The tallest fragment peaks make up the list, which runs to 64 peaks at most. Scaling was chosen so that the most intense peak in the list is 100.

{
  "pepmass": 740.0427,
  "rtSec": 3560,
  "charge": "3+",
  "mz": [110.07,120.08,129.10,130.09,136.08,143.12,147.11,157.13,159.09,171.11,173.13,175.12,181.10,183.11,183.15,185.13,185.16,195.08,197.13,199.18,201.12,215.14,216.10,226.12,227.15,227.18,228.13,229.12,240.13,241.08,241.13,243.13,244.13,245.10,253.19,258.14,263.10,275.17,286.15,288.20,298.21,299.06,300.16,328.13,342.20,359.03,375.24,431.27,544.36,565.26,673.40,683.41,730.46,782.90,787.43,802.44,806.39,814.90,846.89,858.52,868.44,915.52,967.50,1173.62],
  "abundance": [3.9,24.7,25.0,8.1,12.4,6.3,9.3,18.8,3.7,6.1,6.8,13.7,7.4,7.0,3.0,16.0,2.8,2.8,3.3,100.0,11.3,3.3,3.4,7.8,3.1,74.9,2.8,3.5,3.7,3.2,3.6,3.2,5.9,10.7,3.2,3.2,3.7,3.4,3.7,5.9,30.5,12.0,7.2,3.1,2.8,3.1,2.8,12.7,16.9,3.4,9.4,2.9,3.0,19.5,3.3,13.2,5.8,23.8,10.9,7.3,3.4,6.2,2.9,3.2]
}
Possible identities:
- LLALDPM(+15.99)M(+15.99)EQEIEEIRQK (confidence 99%)
Modified residues: oxidation on M7 and oxidation on M8
Molecular formula: C94H160N24O33S2
Bond coverage: 10 of 17
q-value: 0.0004
Organism: Homo sapiens
Stretches of unproven order: L4-D5, P6-E11
Interpreted peaks:
147.11: y1
275.17: y2
431.27: y3
544.36: y4
673.40: y5
802.44: y6
915.52: y7
846.89: y13 2+
227.18: b2
298.21: b3
129.10: y1-H2O
130.09: y1-NH3
258.14: y2-NH3
814.90: y13-CH4SO 2+
199.18: a2
157.13: int LA-CO
185.13: int LA
201.12: int LD-CO
215.14: int EI-CO
229.12: int LD
243.13: int EI
245.10: int PM(+15.99)
300.16: int ALD

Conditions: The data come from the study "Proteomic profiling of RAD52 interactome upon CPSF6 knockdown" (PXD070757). The biological source of the sample is Homo sapiens. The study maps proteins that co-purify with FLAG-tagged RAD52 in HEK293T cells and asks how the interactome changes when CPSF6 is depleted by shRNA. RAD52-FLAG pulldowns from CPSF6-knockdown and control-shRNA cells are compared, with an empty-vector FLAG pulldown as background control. Conditions of this sample: strain: HEK293T; material: cells; treatment: RAD52-FLAG bait; extract: anti-FLAG immunoprecipitation. Digestion was done with trypsin. Recorded with HCD fragmentation (instrument: Q Exactive).